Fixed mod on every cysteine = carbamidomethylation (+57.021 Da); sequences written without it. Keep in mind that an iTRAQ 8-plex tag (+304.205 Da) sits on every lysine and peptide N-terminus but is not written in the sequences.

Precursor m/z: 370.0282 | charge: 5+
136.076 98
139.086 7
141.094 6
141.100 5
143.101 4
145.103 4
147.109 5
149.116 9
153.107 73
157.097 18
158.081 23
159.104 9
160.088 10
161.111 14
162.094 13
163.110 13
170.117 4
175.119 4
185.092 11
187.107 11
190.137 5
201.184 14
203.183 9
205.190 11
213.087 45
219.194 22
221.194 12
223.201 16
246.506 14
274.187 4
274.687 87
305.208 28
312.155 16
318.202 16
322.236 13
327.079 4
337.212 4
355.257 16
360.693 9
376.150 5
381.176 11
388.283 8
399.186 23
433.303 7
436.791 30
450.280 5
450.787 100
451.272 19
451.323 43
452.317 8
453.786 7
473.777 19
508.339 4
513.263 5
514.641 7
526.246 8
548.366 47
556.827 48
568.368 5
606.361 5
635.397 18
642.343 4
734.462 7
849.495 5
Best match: KYPDVSPK, probability 99%
Mods: only the fixed ones
Elemental formula: C64[13C]21H140N19[15N]3O22
Calculated monoisotopic mass: 1845.1128 Da
Mass error: -4.4 ppm
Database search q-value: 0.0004
Organism: Phaeodactylum tricornutum
Stretches of unproven order: K1-Y2, P7-K8
Assignments:
136.076 98 imm. Y
139.086 7 unassigned
141.094 6 unassigned
141.100 5 unassigned
143.101 4 unassigned
145.103 4 unassigned
147.109 5 unassigned
149.116 9 unassigned
153.107 73 unassigned
157.097 18 SP-CO internal
158.081 23 unassigned
159.104 9 unassigned
160.088 10 unassigned
161.111 14 unassigned
162.094 13 unassigned
163.110 13 unassigned
170.117 4 unassigned
175.119 4 unassigned
185.092 11 SP internal
187.107 11 VS internal
190.137 5 unassigned
201.184 14 unassigned
203.183 9 unassigned
205.190 11 unassigned
213.087 45 PD internal
219.194 22 unassigned
221.194 12 unassigned
223.201 16 unassigned
246.506 14 unassigned
274.187 4 unassigned
274.687 87 y2++
305.208 28 whole tag
312.155 16 PDV internal
318.202 16 y3++
322.236 13 unassigned
327.079 4 unassigned
337.212 4 unassigned
355.257 16 unassigned
360.693 9 unassigned
376.150 5 YPD internal
381.176 11 unassigned
388.283 8 unassigned
399.186 23 PDVS internal
433.303 7 y1-H2O
436.791 30 unassigned
450.280 5 unassigned
450.787 100 b2++
451.272 19 unassigned
451.323 43 unassigned
452.317 8 unassigned
453.786 7 unassigned
473.777 19 y6++
508.339 4 unassigned
513.263 5 unassigned
514.641 7 unassigned
526.246 8 unassigned
548.366 47 y2
556.827 48 b4++
568.368 5 unassigned
606.361 5 b5++
635.397 18 y3
642.343 4 unassigned
734.462 7 y4
849.495 5 y5

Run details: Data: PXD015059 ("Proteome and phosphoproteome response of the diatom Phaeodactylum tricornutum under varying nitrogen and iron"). Species of origin: Phaeodactylum tricornutum. Sample details: material: cells. The digesting enzyme was trypsin. Data were collected on LTQ Orbitrap Velos.